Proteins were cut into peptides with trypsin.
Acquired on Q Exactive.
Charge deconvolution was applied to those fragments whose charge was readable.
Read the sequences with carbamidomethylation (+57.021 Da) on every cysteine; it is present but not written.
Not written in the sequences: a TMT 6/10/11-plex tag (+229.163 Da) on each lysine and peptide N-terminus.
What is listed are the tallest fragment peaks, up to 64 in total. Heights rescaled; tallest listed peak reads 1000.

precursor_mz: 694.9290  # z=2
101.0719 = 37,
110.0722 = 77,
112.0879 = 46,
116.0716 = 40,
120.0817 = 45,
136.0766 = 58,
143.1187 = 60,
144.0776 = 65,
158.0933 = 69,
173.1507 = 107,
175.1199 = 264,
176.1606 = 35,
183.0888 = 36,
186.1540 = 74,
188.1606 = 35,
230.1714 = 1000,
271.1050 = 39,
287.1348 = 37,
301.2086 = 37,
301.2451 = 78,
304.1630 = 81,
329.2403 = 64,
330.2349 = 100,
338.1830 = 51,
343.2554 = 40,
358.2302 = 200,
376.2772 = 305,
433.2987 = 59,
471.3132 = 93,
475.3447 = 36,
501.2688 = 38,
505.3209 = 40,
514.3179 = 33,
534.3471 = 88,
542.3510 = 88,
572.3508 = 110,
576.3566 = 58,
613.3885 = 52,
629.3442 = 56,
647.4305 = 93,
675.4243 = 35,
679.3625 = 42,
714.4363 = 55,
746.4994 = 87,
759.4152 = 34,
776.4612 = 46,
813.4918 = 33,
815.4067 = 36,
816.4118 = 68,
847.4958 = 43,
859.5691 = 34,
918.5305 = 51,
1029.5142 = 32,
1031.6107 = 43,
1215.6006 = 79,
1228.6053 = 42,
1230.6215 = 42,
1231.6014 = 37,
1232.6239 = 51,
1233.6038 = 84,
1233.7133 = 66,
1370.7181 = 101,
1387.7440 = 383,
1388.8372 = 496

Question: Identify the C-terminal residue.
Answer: It is lysine (K).

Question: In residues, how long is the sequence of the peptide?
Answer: The peptide has 9 residues.

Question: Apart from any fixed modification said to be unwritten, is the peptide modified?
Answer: The answer is no.

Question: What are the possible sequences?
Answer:
1) QLAATVAEK (99%)

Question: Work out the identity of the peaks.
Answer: 101.0719 -> imm. Q, 230.1714 -> tag ion, 330.2349 -> a1, 358.2302 -> b1, 376.2772 -> y1, 471.3132 -> b2, 505.3209 -> y2, 542.3510 -> b3, 576.3566 -> y3, 613.3885 -> b4, 675.4243 -> y4, 714.4363 -> b5, 776.4612 -> y5, 813.4918 -> b6, 847.4958 -> y6

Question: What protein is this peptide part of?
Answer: GYD domain-containing protein (H16_A1281, Q0KC50), residues 23 to 31.